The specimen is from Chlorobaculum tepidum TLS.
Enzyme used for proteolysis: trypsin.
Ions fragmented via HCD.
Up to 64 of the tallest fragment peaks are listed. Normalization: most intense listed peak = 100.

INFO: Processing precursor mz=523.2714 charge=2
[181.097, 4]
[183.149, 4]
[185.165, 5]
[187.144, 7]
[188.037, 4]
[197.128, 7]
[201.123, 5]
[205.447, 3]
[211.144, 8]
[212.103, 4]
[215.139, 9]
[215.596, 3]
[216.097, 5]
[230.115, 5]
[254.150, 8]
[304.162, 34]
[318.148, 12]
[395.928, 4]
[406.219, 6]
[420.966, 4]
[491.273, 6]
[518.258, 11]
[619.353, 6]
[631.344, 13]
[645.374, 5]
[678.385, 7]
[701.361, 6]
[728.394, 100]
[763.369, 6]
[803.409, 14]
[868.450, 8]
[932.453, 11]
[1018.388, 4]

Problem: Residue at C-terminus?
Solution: Arginine (R)

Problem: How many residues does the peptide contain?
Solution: Residues: 9.

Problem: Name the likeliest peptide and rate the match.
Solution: LGM(ox)PIVDER (prob. 99%)

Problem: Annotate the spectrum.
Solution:
- 304.162: y2+
- 518.258: y4+
- 631.344: y5+
- 728.394: y6+
- 932.453: y8+
- 318.148: b3+
- 868.450: y8-CH4SO+
- 254.150: b3-CH4SO+
- 678.385: b7-CH4SO+
- 491.273: prec-CH4SO++
- 183.149: int(PI-CO)
- 211.144: int(PI)